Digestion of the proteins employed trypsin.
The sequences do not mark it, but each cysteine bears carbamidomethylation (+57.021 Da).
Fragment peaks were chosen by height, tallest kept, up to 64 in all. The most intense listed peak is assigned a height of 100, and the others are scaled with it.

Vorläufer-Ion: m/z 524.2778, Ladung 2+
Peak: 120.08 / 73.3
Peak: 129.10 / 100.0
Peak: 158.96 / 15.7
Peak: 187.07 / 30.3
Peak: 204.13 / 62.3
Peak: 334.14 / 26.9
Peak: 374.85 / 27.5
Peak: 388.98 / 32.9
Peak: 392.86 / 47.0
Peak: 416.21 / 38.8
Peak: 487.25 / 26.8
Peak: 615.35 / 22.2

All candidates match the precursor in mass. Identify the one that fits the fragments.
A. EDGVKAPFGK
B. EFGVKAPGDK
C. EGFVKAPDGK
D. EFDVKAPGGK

C

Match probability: 0.99
Fragment annotation: 129.10 y1-H2O+ | 120.08 Imm-F | 204.13 y2+ | 416.21 y4+ | 187.07 b2+ | 334.14 b3+ | 487.25 y5+ | 615.35 y6+